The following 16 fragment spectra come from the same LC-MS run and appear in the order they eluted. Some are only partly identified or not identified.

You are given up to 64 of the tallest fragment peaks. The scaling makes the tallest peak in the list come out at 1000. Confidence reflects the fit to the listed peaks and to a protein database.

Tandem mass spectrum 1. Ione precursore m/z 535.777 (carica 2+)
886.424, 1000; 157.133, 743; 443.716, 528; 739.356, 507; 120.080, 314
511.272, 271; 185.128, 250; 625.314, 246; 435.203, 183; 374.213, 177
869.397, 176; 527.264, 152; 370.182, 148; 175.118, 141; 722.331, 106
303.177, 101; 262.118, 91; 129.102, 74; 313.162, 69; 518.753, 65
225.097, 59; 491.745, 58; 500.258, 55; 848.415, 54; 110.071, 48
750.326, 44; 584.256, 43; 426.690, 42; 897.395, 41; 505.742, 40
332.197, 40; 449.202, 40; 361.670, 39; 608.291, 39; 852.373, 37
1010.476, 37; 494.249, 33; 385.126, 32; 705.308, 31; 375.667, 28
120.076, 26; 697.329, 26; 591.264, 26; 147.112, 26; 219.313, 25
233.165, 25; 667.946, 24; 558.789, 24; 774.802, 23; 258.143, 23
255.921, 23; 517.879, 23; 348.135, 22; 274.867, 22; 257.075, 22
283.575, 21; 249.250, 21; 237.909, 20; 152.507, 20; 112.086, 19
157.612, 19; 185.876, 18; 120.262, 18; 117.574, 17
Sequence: AIFNNHAQR 99%
Modifications: none
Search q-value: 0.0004
From protein: SusC-like TonB-dependent receptor (Fjoh_1560, A5FJN2)
Residues whose order the peaks leave open: none
Labelled peaks:
110.071 immonium H
112.086 immonium R-NH3
120.080 immonium F
157.133 a2
175.118 y1
185.128 b2
262.118 internal FN
303.177 y2
313.162 y5^2
332.197 b3
361.670 y6-NH3^2
370.182 y6^2
374.213 y3
435.203 y7-NH3^2
443.716 y7^2
491.745 y8-NH3^2
494.249 y4-NH3
500.258 y8^2
511.272 y4
527.264 p-NH3^2
608.291 y5-NH3
625.314 y5
722.331 y6-NH3
739.356 y6
869.397 y7-NH3
886.424 y7

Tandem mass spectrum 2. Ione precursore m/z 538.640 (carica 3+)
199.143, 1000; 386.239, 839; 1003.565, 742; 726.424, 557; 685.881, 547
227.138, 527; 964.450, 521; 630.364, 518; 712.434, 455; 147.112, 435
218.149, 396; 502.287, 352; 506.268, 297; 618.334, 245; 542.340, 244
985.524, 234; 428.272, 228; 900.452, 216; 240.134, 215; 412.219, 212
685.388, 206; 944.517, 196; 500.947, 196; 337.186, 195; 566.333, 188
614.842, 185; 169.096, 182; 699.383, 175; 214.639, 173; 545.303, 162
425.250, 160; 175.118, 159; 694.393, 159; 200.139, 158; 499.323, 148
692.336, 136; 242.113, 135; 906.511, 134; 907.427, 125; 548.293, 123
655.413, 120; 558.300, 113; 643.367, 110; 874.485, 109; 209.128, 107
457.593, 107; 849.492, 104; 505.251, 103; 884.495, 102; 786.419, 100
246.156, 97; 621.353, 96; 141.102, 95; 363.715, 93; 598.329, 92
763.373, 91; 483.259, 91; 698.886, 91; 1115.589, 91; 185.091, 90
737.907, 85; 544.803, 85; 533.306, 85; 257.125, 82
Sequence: (+26)-LSQGAKPGHGGVLPAAK 85%; alternatively other 15%
Modifications: an acetaldehyde adduct on the N-terminus
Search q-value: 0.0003
From protein: Ferredoxin-dependent glutamate synthase (Fjoh_2409, A5FH79)
Residues whose order the peaks leave open: G11-V12, P14-A15
Labelled peaks:
141.102 internal PA-CO
147.112 y1
169.096 internal PA
199.143 a2
200.139 y2-H2O
209.128 b2-H2O
218.149 y2
227.138 b2
240.134 internal PAA
257.125 internal QGA
337.186 b3-H2O
386.239 y4
412.219 b4
425.250 y9^2
483.259 b5
499.323 y5
502.287 y11^2
505.251 internal PGHGGV
558.300 b12^2
566.333 y12^2
614.842 b13^2
630.364 y14^2
655.413 y7
685.881 y15-NH3^2
694.393 y15^2
698.886 b15^2
712.434 y8
737.907 y16^2
849.492 y9
906.511 y10
1003.565 y11
1115.589 b12

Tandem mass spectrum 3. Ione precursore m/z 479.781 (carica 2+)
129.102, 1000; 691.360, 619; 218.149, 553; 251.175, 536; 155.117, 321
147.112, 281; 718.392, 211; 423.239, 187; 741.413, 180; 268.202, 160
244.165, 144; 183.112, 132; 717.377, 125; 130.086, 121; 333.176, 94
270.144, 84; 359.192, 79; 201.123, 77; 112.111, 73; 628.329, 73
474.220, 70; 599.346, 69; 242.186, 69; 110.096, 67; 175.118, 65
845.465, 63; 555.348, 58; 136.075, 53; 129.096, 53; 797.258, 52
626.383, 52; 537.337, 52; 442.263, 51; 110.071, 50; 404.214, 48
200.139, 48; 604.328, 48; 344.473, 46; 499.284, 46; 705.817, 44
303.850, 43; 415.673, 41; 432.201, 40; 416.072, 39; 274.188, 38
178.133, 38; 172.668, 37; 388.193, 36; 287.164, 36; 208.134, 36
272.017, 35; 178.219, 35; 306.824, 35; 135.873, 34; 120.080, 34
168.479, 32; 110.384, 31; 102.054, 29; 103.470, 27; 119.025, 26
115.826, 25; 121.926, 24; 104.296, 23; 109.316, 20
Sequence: unassigned

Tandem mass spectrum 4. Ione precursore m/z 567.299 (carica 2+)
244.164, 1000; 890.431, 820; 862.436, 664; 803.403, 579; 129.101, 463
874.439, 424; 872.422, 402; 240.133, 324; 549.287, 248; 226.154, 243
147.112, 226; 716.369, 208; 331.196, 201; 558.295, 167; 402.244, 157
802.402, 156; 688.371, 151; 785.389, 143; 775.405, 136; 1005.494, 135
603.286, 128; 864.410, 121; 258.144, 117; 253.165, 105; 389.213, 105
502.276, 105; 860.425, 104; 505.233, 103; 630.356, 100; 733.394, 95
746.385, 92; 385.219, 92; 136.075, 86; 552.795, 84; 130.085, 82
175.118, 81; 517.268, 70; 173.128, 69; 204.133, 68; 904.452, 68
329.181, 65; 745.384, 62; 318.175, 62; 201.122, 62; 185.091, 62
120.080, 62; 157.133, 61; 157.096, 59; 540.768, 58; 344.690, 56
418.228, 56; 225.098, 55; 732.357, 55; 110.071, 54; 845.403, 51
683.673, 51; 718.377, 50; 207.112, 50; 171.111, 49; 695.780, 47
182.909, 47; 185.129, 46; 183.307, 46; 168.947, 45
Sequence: LRDW(diox)ISSPK 90%
Modifications: dioxidation on W4
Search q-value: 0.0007
From protein: (P)ppGpp synthetase I, SpoT/RelA (Fjoh_2223, A5FHR5)
Residues whose order the peaks leave open: L1-R2
Labelled peaks:
129.101 y1-H2O
130.085 y1-NH3
147.112 y1
157.096 internal SP-CO
173.128 internal IS-CO
185.091 internal SP
201.122 internal IS
226.154 y2-H2O
244.164 y2
253.165 b2-NH3
331.196 y3
385.219 b3
418.228 y4
558.295 p-H2O^2
603.286 b4
688.371 a5
716.369 b5
732.357 y6-NH3
775.405 a6
785.389 b6-H2O
803.403 b6
862.436 a7
864.410 y7
872.422 b7-H2O
890.431 b7

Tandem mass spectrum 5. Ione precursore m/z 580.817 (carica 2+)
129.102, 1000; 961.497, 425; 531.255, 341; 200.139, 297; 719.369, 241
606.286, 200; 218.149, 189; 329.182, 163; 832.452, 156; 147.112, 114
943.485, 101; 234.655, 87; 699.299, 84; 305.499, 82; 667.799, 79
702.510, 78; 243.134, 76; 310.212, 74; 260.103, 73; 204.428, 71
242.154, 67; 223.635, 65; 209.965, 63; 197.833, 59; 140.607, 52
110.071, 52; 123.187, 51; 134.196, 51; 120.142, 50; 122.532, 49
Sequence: AKELLGW(ox)EAK 70%; alternatively other 30%
Labelled peaks:
129.102 y1-H2O
147.112 y1
200.139 b2
218.149 y2
243.134 internal EL
260.103 internal GW(ox)
329.182 b3
531.255 y4-H2O
606.286 y5
719.369 y6
832.452 y7
943.485 b8
961.497 y8

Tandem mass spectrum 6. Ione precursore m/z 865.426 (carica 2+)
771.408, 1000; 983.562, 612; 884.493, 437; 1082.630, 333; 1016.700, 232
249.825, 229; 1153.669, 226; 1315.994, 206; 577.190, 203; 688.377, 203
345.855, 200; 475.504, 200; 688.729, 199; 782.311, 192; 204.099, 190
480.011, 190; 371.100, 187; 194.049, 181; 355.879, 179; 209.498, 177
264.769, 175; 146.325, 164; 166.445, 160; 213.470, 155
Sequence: M(ox)EGNEAVVIPNAEGKR 90%
Modifications: oxidation on M1
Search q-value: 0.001
From protein: Chaperone protein DnaK (dnaK, A5FGL1)
Residues whose order the peaks leave open: M1-E5, P10-R16
Labelled peaks:
577.190 b5
771.408 y7
884.493 y8
983.562 y9
1082.630 y10
1153.669 y11

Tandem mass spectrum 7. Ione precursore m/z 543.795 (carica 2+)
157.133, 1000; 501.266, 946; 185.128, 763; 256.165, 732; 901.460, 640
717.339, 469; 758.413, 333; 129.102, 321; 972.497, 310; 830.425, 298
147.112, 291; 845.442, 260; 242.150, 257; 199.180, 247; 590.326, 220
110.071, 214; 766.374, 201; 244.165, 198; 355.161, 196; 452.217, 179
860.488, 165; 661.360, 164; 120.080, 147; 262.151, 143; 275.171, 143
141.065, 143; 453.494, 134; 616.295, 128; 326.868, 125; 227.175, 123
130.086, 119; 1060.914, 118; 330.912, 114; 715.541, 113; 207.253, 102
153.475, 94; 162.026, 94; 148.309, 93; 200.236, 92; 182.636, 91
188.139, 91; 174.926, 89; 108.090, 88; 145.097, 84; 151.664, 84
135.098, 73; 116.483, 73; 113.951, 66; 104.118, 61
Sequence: LAAITDPEQK at M+1 99%
Modifications: none
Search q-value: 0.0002
From protein: Hypothetical lipoprotein (Fjoh_1885, A5FIQ4)
Residues whose order the peaks leave open: P7-E8
Labelled peaks:
129.102 y1-H2O
130.086 y1-NH3
147.112 y1
157.133 a2
185.128 b2
256.165 b3
275.171 y2
355.161 internal PEQ
501.266 y4
616.295 y5
717.339 y6
830.425 y7
901.460 y8
972.497 y9

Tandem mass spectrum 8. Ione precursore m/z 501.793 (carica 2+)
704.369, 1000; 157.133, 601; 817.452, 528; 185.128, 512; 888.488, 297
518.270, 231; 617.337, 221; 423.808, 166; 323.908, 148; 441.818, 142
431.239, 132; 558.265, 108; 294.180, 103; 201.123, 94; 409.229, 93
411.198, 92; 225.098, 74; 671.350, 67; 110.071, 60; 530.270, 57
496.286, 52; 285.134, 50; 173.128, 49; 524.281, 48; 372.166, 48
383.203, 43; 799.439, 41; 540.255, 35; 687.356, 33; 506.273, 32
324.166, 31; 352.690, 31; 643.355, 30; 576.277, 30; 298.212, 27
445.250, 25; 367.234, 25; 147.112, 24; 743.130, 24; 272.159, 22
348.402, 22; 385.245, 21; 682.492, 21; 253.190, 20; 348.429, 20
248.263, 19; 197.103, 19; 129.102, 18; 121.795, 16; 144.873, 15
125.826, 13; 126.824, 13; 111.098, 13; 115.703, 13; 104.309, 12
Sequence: LAISVSHFK at M+1 99%
Modifications: none
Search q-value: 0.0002
From protein: TonB-dependent receptor (Fjoh_3901, A5FD15)
Residues whose order the peaks leave open: none
Labelled peaks:
110.071 immonium H
129.102 y1-H2O
147.112 y1
157.133 a2
173.128 internal IS-CO
185.128 b2
197.103 internal SH-CO
201.123 internal IS
225.098 internal SH
272.159 internal AIS
285.134 internal HF
294.180 y2
298.212 b3
324.166 internal VSH
352.690 y6^2
367.234 b4-H2O
372.166 internal SHF
385.245 b4
409.229 y7^2
411.198 internal SVSH
431.239 y3
518.270 y4
617.337 y5
704.369 y6
799.439 y7-H2O
817.452 y7
888.488 y8

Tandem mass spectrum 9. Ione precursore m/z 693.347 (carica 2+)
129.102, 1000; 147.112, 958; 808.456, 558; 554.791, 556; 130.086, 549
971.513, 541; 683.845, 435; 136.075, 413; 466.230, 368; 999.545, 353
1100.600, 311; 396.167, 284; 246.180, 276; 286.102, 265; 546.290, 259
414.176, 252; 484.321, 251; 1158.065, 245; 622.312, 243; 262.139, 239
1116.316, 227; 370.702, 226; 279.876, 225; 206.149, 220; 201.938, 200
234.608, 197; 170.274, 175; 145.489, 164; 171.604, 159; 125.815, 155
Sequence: EFHYTIKGFDK at M+1 99%
Modifications: none
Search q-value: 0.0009
From protein: RNA methylase (Fjoh_2495, A5FH00)
Residues whose order the peaks leave open: E1-F2, T5-K7, G8-F9
Labelled peaks:
129.102 y1-H2O
130.086 y1-NH3
136.075 immonium Y
147.112 y1
262.139 y2
396.167 b3-H2O
414.176 b3
466.230 y4
554.791 y9^2
683.845 p-H2O^2
808.456 y7
971.513 y8

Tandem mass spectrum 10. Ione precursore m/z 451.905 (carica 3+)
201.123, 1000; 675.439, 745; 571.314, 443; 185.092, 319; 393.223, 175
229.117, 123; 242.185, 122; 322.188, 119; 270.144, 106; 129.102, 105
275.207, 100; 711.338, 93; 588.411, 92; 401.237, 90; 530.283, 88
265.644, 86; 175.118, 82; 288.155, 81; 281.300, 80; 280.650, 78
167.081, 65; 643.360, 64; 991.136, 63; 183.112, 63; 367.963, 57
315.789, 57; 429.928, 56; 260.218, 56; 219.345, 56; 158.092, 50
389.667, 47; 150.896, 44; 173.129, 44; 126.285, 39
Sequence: TVTVELFTWEK at M+1 30%; alternatively other 70%
Labelled peaks:
129.102 y1-H2O
173.129 a2
183.112 b2-H2O
201.123 b2
401.237 b4
530.283 b5
643.360 b6

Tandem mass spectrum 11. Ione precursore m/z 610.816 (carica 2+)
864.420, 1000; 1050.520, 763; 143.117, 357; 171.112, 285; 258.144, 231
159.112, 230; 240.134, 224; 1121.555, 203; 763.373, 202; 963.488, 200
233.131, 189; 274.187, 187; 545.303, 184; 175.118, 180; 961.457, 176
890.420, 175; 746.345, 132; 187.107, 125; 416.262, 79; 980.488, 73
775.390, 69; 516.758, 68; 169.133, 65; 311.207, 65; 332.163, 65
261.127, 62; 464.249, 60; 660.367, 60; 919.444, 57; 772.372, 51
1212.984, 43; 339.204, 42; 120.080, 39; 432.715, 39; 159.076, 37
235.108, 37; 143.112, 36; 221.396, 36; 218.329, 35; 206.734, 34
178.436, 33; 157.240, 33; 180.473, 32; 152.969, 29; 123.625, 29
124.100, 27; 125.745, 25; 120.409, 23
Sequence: VASVTW(diox)EQIR 90%
Modifications: dioxidation on W6
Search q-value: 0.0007
From protein: Large ribosomal subunit protein uL11 (rplK, A5FIK2)
Residues whose order the peaks leave open: Q8-I9
Labelled peaks:
143.117 a2
159.076 internal AS
159.112 internal SV-CO
171.112 b2
175.118 y1
187.107 internal SV
240.134 b3-H2O
258.144 b3
339.204 b4-H2O
416.262 y3
432.715 y6^2
516.758 y8-H2O^2
545.303 y4
746.345 y5-NH3
763.373 y5
864.420 y6
963.488 y7
1050.520 y8
1121.555 y9

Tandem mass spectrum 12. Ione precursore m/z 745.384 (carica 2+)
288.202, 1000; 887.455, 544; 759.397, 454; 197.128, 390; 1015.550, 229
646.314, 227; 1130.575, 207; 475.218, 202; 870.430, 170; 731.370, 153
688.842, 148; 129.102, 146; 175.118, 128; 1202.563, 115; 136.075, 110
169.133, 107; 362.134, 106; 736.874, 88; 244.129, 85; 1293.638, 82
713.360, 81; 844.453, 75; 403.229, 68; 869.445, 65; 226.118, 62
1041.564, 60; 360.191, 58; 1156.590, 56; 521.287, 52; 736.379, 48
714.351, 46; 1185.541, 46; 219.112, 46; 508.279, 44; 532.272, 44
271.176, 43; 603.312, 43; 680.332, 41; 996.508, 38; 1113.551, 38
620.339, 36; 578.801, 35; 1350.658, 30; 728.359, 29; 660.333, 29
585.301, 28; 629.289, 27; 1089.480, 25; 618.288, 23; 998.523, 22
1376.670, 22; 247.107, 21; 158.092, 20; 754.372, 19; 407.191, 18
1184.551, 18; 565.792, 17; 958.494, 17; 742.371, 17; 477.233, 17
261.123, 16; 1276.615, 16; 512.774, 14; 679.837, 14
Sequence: (+26)-LGYDKQLNEDLR 85%; alternatively other 15%
Modifications: an acetaldehyde adduct on the N-terminus
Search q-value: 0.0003
From protein: Porin (Fjoh_1779, A5FJ03)
Residues whose order the peaks leave open: none
Labelled peaks:
136.075 immonium Y
158.092 y1-NH3
169.133 a2
175.118 y1
197.128 b2
244.129 internal DK
271.176 y2-NH3
288.202 y2
360.191 b3
403.229 y3
407.191 internal YDK
475.218 b4
508.279 y8^2
532.272 y4
565.792 y9^2
585.301 b5-H2O
603.312 b5
629.289 y5-NH3
646.314 y5
713.360 b6-H2O
731.370 b6
736.379 p-H2O^2
736.874 p-NH3^2
742.371 y6-NH3
759.397 y6
844.453 b7
869.445 y7-H2O
870.430 y7-NH3
887.455 y7
958.494 b8
998.523 y8-NH3
1015.550 y8
1113.551 y9-NH3
1130.575 y9
1184.551 b10-H2O
1185.541 b10-NH3
1202.563 b10
1276.615 y10-NH3
1293.638 y10
1350.658 y11

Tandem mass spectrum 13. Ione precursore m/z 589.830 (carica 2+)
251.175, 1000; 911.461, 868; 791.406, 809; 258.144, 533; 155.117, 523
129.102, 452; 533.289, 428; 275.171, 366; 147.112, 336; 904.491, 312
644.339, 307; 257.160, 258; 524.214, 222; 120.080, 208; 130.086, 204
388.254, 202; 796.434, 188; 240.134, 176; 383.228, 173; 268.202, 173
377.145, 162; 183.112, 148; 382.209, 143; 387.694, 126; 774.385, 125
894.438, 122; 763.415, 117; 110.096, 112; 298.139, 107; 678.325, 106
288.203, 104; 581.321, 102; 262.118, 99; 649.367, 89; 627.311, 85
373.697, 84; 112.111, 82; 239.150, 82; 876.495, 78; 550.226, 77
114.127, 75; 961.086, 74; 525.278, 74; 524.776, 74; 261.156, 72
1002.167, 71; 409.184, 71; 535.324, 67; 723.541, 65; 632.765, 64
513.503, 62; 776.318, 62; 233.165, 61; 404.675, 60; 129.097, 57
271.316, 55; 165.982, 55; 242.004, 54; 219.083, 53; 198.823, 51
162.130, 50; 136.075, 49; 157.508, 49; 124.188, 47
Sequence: (+26)-LKDFNFIQK 85%; alternatively other 15%
Modifications: an acetaldehyde adduct on the N-terminus
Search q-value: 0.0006
From protein: ATP-dependent zinc metalloprotease FtsH (ftsH, A5FGN4)
Residues whose order the peaks leave open: L1-K2
Labelled peaks:
112.111 a1
120.080 immonium F
129.102 y1-H2O
130.086 y1-NH3
147.112 y1
251.175 b2-NH3
257.160 y2-H2O
258.144 y2-NH3
262.118 internal FN
268.202 b2
275.171 y2
377.145 internal DFN
383.228 b3
387.694 b6-NH3^2
388.254 y3
409.184 internal FNF
524.214 internal DFNF
535.324 y4
581.321 p-NH3^2
627.311 b5-NH3
644.339 b5
649.367 y5
763.415 a6
774.385 b6-NH3
791.406 b6
796.434 y6
876.495 a7
894.438 y7-NH3
904.491 b7
911.461 y7

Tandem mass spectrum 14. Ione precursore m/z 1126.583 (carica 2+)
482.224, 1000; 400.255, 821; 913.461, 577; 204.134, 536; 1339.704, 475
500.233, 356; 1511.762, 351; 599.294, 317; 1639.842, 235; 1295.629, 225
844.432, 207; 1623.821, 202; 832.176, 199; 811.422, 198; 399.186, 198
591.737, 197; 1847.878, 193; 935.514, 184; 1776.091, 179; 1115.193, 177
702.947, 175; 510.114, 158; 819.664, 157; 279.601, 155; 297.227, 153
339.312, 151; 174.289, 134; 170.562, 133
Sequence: (+26)-VGSETIKGDPDAVLTVDEPVGK 40%; alternatively other 60%
Labelled peaks:
204.134 y2
399.186 b4
400.255 y4
482.224 b5-H2O
500.233 b5
811.422 y16-H2O^2
844.432 y8
913.461 b9
1295.629 b13
1339.704 y13
1511.762 y15
1639.842 y16

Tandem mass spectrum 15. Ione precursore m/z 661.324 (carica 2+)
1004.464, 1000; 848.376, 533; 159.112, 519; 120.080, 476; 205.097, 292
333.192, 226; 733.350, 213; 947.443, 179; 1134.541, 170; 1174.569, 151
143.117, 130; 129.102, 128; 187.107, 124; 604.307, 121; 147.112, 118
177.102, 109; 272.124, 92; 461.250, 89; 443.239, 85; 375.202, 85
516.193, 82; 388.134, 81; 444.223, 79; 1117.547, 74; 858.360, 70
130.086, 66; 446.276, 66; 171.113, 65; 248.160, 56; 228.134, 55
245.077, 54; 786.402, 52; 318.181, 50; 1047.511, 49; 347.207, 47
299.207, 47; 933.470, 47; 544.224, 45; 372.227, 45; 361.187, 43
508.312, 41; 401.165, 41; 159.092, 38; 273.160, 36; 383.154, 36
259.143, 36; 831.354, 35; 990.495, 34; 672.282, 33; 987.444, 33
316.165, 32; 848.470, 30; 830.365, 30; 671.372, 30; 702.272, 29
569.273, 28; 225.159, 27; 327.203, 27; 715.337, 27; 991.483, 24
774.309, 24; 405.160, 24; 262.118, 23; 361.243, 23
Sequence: FGIGVDEE(me)QWK 90%
Modifications: methylation on E8
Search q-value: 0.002
From protein: Hypothetical lipoprotein (Fjoh_5006, A5F9W8)
Residues whose order the peaks leave open: none
Labelled peaks:
120.080 immonium F
129.102 y1-H2O
130.086 y1-NH3
143.117 internal GI-CO
147.112 y1
159.092 immonium W
171.113 internal GI
177.102 a2
205.097 b2
228.134 internal GIG
245.077 internal DE
272.124 internal E(me)Q
316.165 y2-NH3
318.181 b3
327.203 internal GIGV
333.192 y2
347.207 a4
375.202 b4
383.154 internal EE(me)Q-H2O
388.134 internal DEE(me)
401.165 internal EE(me)Q
443.239 y3-H2O
444.223 y3-NH3
461.250 y3
516.193 internal DEE(me)Q
604.307 y4
715.337 y5-H2O
733.350 y5
830.365 y6-H2O
831.354 y6-NH3
848.376 y6
947.443 y7
987.444 y8-NH3
1004.464 y8
1117.547 y9
1174.569 y10

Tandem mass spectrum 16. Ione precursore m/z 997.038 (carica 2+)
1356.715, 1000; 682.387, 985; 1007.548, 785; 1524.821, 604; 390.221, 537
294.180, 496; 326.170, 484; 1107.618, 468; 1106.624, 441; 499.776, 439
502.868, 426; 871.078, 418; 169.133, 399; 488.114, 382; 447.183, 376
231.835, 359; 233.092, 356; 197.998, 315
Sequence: not identified

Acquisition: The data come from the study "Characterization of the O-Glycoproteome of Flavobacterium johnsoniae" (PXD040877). Species sampled: Flavobacterium johnsoniae UW101. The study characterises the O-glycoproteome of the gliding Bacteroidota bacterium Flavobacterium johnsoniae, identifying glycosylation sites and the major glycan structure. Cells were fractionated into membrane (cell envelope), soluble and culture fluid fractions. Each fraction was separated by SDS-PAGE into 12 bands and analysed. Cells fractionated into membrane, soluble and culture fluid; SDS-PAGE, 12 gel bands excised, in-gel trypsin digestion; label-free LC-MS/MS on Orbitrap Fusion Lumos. Recorded for this sample: strain: UW101; extract: SDS-PAGE gel bands, trypsin digest. Proteolysis was carried out with trypsin. Acquired on Orbitrap Fusion Lumos.